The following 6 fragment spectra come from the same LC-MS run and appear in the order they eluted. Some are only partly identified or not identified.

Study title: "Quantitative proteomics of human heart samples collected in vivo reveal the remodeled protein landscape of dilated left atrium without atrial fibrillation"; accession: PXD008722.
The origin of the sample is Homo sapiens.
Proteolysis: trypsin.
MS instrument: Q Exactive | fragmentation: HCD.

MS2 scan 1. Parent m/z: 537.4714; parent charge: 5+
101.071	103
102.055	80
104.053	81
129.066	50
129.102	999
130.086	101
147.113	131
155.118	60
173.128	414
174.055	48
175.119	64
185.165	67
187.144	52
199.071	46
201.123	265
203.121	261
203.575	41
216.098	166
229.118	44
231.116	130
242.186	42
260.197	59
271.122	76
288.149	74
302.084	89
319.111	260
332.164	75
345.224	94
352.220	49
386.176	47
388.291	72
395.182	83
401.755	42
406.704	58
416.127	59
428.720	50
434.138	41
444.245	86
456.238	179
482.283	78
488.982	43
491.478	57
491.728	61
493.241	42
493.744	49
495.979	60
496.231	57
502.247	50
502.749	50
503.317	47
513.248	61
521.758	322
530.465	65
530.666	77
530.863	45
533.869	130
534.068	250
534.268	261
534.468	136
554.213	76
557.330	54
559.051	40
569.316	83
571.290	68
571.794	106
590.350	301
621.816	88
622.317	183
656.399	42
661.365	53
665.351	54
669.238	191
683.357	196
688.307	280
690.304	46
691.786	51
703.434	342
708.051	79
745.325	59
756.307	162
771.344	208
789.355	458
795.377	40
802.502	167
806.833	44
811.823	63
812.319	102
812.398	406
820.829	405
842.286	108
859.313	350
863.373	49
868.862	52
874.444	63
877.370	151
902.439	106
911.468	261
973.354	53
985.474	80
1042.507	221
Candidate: no confident match
Several fragments fit a peptide of similar m/z: MRPSTDTITVMVENSHGLR [z=4] - y1 (175.119) | b2 (288.149) | y3 (345.224) | y4 (482.283) | y5 (569.316) | y6 (683.357) | b6 (688.307) | b7 (789.355) | y7 (812.398) | b8 (902.439) | y8 (911.468) | y9 (1042.507)

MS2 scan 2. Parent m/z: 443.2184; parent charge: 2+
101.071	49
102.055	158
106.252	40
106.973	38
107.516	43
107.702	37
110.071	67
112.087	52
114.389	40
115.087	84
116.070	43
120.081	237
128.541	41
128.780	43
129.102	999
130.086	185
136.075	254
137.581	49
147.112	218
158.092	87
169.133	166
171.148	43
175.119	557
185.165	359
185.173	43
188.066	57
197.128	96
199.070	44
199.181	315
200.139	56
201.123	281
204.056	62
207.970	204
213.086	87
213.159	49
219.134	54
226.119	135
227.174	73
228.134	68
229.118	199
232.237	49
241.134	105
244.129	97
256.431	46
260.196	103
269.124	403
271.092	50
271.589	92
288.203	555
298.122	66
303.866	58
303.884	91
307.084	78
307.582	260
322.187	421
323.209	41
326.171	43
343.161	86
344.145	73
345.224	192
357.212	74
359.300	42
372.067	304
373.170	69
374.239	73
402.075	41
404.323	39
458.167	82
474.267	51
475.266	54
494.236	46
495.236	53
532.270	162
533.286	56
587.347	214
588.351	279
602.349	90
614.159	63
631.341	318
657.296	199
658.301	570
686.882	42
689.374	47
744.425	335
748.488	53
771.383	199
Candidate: not identified

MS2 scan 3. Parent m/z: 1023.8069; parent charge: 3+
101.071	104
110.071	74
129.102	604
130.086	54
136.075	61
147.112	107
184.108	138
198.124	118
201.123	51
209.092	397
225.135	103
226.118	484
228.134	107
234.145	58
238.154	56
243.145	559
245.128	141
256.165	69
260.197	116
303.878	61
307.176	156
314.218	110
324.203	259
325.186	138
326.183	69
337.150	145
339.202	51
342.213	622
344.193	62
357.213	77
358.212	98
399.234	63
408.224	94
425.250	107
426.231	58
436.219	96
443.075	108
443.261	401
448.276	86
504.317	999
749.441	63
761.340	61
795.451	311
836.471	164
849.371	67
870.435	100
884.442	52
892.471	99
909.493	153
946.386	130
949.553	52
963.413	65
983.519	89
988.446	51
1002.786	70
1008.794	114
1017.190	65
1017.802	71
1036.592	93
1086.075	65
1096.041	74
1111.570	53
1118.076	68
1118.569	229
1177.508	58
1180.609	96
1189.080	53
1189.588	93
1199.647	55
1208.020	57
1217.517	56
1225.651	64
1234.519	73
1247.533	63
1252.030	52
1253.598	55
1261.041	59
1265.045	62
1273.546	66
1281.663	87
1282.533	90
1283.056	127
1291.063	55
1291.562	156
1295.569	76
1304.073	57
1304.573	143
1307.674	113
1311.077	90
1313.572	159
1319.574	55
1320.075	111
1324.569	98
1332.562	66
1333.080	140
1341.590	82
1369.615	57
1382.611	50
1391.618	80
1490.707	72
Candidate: unknown

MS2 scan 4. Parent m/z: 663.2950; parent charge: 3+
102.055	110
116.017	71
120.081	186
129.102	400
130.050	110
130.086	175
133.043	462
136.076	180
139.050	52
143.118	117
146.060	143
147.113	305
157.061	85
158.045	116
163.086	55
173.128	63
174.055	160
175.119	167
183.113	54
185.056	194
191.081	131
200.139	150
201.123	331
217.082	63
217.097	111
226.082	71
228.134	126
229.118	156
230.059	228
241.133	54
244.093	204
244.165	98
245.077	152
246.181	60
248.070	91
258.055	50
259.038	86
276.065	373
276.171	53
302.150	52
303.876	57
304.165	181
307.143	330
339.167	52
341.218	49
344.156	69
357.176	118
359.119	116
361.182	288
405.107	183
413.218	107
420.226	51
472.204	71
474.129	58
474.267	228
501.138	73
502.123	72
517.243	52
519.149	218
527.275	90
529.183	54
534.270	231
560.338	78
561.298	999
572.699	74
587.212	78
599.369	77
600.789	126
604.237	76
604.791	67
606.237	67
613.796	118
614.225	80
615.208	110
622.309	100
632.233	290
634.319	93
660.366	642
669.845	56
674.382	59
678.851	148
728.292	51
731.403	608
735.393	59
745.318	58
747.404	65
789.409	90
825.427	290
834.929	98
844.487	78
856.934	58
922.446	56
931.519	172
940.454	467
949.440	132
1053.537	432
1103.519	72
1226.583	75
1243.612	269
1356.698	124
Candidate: unassigned

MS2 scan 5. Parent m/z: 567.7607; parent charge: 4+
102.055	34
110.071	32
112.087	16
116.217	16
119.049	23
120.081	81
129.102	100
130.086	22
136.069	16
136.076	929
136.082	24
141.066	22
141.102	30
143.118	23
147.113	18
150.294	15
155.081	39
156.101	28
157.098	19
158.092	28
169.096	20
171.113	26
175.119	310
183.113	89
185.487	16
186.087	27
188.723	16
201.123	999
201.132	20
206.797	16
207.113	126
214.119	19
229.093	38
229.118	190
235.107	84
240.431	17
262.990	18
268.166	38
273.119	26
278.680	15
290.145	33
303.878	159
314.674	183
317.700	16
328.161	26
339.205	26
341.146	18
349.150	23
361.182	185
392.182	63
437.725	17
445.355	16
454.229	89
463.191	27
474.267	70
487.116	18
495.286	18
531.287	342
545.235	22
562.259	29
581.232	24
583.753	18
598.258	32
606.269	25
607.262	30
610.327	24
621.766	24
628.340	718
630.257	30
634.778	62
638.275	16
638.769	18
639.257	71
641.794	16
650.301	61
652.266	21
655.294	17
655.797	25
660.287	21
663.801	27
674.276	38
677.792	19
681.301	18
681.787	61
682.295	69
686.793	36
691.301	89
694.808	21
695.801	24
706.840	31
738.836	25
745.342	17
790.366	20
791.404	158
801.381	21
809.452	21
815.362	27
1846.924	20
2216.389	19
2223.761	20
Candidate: none found

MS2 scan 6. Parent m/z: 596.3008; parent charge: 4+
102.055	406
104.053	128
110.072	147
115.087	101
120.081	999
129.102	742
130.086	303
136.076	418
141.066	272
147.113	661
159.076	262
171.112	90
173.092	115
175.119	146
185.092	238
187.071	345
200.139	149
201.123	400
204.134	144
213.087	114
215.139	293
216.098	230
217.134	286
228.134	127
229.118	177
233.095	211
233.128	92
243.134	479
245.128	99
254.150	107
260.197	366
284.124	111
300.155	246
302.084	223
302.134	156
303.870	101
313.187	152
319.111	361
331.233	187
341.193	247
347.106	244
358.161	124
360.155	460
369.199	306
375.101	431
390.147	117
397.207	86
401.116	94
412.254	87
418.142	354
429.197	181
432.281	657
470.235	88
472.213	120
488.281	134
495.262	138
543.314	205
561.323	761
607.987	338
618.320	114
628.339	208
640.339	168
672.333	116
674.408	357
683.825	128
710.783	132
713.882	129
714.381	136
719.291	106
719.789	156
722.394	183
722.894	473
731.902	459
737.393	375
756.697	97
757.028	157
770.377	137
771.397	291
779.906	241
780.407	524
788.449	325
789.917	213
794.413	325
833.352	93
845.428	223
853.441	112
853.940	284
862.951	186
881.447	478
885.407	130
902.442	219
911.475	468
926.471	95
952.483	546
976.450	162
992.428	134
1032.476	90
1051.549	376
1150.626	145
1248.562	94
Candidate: none found